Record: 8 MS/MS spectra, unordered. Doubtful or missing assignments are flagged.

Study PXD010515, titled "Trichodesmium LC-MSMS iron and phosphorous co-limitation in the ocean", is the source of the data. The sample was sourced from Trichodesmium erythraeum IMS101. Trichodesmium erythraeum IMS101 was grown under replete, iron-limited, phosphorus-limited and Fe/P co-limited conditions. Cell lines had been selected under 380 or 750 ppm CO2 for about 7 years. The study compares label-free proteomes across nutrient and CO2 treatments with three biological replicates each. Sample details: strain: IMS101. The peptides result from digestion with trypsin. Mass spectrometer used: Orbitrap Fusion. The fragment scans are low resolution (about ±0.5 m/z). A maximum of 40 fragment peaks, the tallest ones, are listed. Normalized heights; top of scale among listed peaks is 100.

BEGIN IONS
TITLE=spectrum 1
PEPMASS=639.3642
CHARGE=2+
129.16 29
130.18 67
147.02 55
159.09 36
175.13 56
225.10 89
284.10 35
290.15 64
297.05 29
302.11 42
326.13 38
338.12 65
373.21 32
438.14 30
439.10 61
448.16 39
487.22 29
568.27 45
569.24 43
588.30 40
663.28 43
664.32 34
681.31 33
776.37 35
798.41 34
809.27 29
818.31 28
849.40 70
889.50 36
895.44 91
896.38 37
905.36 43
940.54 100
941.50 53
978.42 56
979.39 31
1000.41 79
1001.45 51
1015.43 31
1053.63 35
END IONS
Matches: {"HSIPNNIEIIK": "99%"}
Protein's organism: Trichodesmium erythraeum | Neutral mass: 1276.714 Da | Residues whose order the peaks leave open: H1-S2, P4-N6
Labelled peaks:
129.16,y1-H2O
147.02,y1
225.10,b2
338.12,b3
373.21,y3
663.28,b6
776.37,b7
905.36,b8
940.54,y8
941.50,y8 M+1
1053.63,y9

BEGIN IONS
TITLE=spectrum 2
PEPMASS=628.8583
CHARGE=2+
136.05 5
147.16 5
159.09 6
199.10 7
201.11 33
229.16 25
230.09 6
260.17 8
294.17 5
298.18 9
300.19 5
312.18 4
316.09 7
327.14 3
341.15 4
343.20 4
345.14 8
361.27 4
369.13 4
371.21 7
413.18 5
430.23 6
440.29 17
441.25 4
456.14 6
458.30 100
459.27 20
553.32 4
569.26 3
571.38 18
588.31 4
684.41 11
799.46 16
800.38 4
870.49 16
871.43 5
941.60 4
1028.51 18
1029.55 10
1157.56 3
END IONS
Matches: {"VESAADLIPTLK": "99%"}
Protein's organism: Trichodesmium erythraeum | Neutral mass: 1255.702 Da | Residues whose order the peaks leave open: none
Labelled peaks:
147.16,y1
201.11,a2
229.16,b2
260.17,y2
298.18,b3-H2O
316.09,b3
343.20,y3-H2O
361.27,y3
369.13,b4-H2O
430.23,a5
440.29,y4-H2O or b5-H2O
458.30,y4
459.27,y4 M+1
553.32,y5-H2O
571.38,y5
684.41,y6
799.46,y7
800.38,y7 M+1
870.49,y8
871.43,y8 M+1
941.60,y9
1028.51,y10
1029.55,y10 M+1
1157.56,y11

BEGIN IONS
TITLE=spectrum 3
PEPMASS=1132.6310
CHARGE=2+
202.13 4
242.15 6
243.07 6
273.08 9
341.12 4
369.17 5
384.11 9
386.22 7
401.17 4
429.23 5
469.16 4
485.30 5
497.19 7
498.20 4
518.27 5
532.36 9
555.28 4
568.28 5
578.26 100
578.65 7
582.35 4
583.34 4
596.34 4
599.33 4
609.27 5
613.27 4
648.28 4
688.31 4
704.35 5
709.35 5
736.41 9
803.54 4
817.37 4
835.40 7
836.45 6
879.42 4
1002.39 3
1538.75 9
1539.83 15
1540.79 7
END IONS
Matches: {"LQSNALVPTFTAFAVTTLLEK": "60%"}
Neutral mass: 2263.247 Da
Labelled peaks:
242.15,b2
485.30,y4-NH3
497.19,b5-NH3
599.33,a6
609.27,b6-H2O
704.35,y6
709.35,b7-NH3
803.54,y7
1538.75,y14

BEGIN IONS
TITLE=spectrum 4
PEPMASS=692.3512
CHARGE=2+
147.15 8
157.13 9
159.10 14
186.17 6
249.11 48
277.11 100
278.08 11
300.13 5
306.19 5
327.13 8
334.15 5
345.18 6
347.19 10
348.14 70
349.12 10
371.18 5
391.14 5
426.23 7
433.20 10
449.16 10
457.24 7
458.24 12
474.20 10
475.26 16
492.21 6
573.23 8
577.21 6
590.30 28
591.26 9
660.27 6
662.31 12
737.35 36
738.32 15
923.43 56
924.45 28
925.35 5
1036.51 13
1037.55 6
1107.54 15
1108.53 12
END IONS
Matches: {"FEAIWFDQTVK": "99%"}
Protein's organism: Trichodesmium erythraeum | Neutral mass: 1382.688 Da | Residues whose order the peaks leave open: F1-E2, T9-V10
Labelled peaks:
147.15,y1
159.10,imm. W
249.11,a2
277.11,b2
347.19,y3
348.14,b3
433.20,a4
457.24,y4-H2O
458.24,y4-NH3
475.26,y4
573.23,y5-NH3
590.30,y5
591.26,y5 M+1
737.35,y6
738.32,y6 M+1
923.43,y7
924.45,y7 M+1
1036.51,y8
1107.54,y9
1108.53,y9 M+1

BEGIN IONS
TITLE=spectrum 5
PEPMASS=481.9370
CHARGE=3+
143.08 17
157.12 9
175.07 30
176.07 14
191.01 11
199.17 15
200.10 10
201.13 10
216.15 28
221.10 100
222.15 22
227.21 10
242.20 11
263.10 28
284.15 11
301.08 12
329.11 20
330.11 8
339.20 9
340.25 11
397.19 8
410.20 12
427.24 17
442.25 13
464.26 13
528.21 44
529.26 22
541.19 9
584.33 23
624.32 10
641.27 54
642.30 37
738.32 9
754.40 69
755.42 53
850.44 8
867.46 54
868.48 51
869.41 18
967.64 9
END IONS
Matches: {"TFSGAILLITHDR": "99%"}
Protein's organism: Trichodesmium erythraeum | Neutral mass: 1442.789 Da | Residues whose order the peaks leave open: T1-A5, H11-D12
Labelled peaks:
157.12,y1-H2O
175.07,y1
221.10,a2
410.20,y3-NH3
427.24,y3
464.26,b5
528.21,y4
624.32,y5-NH3
641.27,y5
754.40,y6
850.44,y7-NH3
867.46,y7

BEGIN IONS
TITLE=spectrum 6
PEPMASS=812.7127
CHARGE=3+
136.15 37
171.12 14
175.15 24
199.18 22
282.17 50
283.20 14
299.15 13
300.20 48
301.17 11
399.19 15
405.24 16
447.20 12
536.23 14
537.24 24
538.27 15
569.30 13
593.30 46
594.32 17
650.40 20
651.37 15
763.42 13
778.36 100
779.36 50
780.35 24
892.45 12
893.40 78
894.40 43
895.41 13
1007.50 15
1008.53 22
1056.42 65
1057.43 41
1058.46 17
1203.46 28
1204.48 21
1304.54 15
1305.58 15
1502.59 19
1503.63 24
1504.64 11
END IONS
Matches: {"DTTVGLEFAPTTFYDGQGMMVR": "90%"}
Protein's organism: Trichodesmium erythraeum | Neutral mass: 2435.116 Da | Residues whose order the peaks leave open: D1-A9, P10-T11, G16-Q17, M20-V21
Labelled peaks:
136.15,imm. Y
175.15,y1
300.20,b3-H2O
399.19,b4-H2O
405.24,y3
447.20,y8++
536.23,y4
569.30,b6-H2O
593.30,y5
594.32,y5 M+1
763.42,b14-H2O++
778.36,y7
779.36,y7 M+1
893.40,y8
894.40,y8 M+1
1007.50,b19-H2O++
1056.42,y9
1057.43,y9 M+1
1203.46,y10
1204.48,y10 M+1
1304.54,y11
1305.58,y11 M+1
1502.59,y13

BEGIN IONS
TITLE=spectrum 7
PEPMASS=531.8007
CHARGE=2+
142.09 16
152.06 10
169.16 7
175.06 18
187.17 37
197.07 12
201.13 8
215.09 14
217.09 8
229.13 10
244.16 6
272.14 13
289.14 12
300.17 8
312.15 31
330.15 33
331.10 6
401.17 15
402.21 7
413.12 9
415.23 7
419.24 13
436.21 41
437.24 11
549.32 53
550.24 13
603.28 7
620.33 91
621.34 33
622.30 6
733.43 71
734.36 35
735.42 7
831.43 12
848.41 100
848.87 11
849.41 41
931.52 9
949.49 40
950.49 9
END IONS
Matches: {"LTDLALFNR": "99%"}
Protein's organism: Trichodesmium erythraeum | Neutral mass: 1061.587 Da | Residues whose order the peaks leave open: none
Labelled peaks:
175.06,y1
187.17,a2
197.07,b2-H2O
215.09,b2
272.14,y2-NH3
289.14,y2
312.15,b3-H2O
330.15,b3
415.23,a4
419.24,y3-NH3
436.21,y3
437.24,y3 M+1
549.32,y4
550.24,y4 M+1
603.28,y5-NH3
620.33,y5
621.34,y5 M+1
733.43,y6
734.36,y6 M+1
831.43,y7-NH3
848.41,y7
931.52,y8-H2O
949.49,y8
950.49,y8 M+1

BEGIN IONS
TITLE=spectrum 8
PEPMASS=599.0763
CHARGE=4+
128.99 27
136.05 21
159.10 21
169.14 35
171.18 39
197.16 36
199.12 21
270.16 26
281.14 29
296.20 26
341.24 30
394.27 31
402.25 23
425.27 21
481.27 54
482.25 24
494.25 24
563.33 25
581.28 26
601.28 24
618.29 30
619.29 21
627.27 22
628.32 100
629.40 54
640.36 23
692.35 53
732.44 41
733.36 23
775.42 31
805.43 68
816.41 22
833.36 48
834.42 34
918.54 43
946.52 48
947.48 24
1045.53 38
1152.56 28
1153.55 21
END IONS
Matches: {"RLPNFFETFPVVLTNSEGVVK": "99%"}
Protein's organism: Trichodesmium erythraeum | Neutral mass: 2392.276 Da | Residues whose order the peaks leave open: R1-L2, P3-N4, E7-F9, P10-V11, S16-E17, G18-K21
Labelled peaks:
128.99,a1 or y1-H2O
136.05,b2++
270.16,b2
402.25,y4
481.27,b4
482.25,b4 M+1
601.28,y6-NH3
618.29,y6
628.32,b5
629.40,b5 M+1
732.44,y7
733.36,y7 M+1
775.42,b6
816.41,y8-NH3
833.36,y8
946.52,y9
947.48,y9 M+1
1045.53,y10
1152.56,b9
1153.55,b9 M+1